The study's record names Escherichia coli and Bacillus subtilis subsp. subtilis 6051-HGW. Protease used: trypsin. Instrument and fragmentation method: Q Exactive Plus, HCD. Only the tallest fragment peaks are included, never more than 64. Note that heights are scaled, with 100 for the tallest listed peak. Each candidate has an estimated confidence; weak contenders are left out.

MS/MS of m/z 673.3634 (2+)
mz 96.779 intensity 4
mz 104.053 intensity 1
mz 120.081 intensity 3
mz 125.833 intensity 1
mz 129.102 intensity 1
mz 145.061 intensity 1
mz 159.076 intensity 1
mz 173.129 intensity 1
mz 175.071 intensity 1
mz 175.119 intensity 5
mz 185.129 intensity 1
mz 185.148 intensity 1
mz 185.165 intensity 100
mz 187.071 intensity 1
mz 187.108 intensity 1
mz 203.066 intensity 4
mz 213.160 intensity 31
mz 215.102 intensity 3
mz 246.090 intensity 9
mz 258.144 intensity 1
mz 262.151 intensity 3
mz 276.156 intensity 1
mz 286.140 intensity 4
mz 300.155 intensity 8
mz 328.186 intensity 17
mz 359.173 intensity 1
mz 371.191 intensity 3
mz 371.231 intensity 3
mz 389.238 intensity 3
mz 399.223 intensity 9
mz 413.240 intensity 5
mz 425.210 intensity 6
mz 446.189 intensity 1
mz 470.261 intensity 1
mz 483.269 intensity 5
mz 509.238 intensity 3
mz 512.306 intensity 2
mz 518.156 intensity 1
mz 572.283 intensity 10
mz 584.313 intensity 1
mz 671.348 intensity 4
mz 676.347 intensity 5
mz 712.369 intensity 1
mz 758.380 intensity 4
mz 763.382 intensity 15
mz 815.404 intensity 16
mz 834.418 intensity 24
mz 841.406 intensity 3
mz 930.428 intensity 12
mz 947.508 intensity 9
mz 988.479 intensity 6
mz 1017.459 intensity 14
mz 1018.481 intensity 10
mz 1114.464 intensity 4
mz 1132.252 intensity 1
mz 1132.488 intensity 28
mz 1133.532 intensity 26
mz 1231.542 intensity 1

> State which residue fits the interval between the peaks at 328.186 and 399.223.
Delta = 71.037; match: alanine (A) (residue mass 71.037).

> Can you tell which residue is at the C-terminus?
Lysine [K].

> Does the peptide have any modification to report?
No.

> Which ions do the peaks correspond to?
129.102  y1-H2O
159.076  internal AS
175.071  internal SS
185.129  internal AL
185.165  a2
187.071  internal DA
187.108  internal VD-CO
213.160  b2
215.102  internal VD
258.144  y2-H2O
276.156  y2
286.140  internal VDA
300.155  internal DAL
328.186  b3
371.191  internal DALA
371.231  y3-H2O
389.238  y3
399.223  b4
512.306  b5
676.347  y6
763.382  y7
834.418  y8
947.508  y9

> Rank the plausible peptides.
{"LVDALASSAEIEK": "high"}
Apparently also in the isolation window: MNIFEQTPPNR, charge 2, m/z 673.83; its peaks: y1 175.119, b2 246.090, b3 359.173, y4 483.269, y5 584.313, y6 712.369, y8 988.479